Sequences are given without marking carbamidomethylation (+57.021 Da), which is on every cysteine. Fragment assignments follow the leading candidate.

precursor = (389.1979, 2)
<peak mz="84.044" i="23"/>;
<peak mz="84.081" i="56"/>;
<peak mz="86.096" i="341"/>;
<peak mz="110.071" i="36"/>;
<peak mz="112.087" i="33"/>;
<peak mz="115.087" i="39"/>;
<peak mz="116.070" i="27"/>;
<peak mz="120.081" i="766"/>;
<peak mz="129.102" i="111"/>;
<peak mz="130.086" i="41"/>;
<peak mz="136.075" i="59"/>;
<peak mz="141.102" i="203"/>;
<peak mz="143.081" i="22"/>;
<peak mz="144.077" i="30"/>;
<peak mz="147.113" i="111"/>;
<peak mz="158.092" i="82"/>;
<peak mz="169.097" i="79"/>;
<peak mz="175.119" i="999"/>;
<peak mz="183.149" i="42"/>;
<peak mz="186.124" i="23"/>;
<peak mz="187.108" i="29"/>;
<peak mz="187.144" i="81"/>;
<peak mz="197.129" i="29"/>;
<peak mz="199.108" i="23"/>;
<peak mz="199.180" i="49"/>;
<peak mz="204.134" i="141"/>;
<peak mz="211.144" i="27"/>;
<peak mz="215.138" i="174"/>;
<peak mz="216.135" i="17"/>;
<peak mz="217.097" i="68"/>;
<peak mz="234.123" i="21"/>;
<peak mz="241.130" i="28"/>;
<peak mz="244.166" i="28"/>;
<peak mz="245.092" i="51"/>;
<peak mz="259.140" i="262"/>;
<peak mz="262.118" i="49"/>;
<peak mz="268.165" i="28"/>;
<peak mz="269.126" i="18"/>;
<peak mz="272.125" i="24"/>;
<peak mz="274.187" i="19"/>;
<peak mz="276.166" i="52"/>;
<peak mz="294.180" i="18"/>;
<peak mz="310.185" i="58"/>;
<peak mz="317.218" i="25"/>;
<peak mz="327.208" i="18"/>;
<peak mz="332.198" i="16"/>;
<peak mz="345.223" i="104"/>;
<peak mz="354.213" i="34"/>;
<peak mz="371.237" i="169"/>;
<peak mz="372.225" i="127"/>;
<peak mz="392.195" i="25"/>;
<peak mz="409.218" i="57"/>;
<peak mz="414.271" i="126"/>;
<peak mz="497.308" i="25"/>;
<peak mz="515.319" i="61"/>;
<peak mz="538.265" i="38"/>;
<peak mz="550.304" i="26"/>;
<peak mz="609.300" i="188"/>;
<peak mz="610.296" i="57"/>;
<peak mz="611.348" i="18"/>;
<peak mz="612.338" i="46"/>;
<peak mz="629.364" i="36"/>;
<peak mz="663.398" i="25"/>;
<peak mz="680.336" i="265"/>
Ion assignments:
ion	m/z
y1	175.119
y3	409.218
y4	538.265
y5	609.300
y6	680.336
b2	169.097
y1-NH3	158.092
y3-NH3	392.195
a2	141.102
internal-AAE	272.125
immonium E-H2O	84.044
immonium R-NH3	112.087
immonium Y	136.075
Candidate peptides:
* PAAEYAR, 98%
Mods: none
Chemical formula: C34H52N10O11
Calculated mass: 776.3817 Da
Precursor mass error: -0.6 ppm
Matched intensity: 35%
Backbone bonds with an ion: 5 of 6
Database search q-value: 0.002
Protein: ABC transporter, periplasmic binding component involved in Fe3+ transport (Rmet_4840, Q1LDS4)
Measured neutral mass: 776.381 Da
Termini: one end was not made by the enzyme
Order not shown by the fragments: Y5-A6

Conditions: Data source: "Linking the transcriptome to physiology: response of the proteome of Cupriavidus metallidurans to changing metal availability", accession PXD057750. The material is from Cupriavidus metallidurans CH34. Sample details: medium: Tris-buffered mineral salt medium with sodium gluconate. Digestion enzyme: trypsin. Instrument and fragmentation method: Orbitrap Exploris 480, HCD.